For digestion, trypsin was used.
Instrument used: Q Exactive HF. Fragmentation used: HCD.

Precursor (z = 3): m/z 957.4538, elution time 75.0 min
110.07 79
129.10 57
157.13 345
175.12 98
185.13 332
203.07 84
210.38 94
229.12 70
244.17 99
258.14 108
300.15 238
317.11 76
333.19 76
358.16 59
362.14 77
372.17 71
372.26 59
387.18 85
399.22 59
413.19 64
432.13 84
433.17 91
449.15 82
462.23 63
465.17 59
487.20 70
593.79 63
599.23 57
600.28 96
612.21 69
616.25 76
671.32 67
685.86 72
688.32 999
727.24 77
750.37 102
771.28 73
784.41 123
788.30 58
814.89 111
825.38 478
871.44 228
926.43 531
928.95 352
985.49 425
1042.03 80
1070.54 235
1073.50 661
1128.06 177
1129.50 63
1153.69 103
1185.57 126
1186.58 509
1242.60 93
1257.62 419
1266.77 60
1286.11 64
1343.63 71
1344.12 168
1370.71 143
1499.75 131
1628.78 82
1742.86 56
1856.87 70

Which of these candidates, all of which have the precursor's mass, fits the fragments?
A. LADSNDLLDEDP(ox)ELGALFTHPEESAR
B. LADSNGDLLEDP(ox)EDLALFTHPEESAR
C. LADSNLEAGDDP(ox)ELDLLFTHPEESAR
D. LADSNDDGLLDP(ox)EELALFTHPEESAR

D, i.e. LADSNDDGLLDP(ox)EELALFTHPEESAR.

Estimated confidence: strong
Peak labels: 175.12 -> y1, 333.19 -> y3, 462.23 -> y4, 688.32 -> y6, 825.38 -> y7, 413.19 -> y7²⁺, 926.43 -> y8, 1073.50 -> y9, 1186.58 -> y10, 593.79 -> y10²⁺, 1257.62 -> y11, 1370.71 -> y12, 685.86 -> y12²⁺, 1499.75 -> y13, 750.37 -> y13²⁺, 1628.78 -> y14, 814.89 -> y14²⁺, 1856.87 -> y16, 928.95 -> y16²⁺, 985.49 -> y17²⁺, 1042.03 -> y18²⁺, 1070.54 -> y19²⁺, 1128.06 -> y20²⁺, 1185.57 -> y21²⁺, 1242.60 -> y22²⁺, 1286.11 -> y23²⁺, 1343.63 -> y24²⁺, 185.13 -> b2, 300.15 -> b3, 387.18 -> b4, 616.25 -> b6, 788.30 -> b8, 1129.50 -> b11, 599.23 -> b6-NH3, 771.28 -> b8-NH3, 157.13 -> a2, 203.07 -> int. DS, 229.12 -> int. LD, 317.11 -> int. DSN, 372.17 -> int. EEL, 399.22 -> int. DGLL, 432.13 -> int. DSND, 110.07 -> imm. H, 1344.12 -> y24²⁺ M+1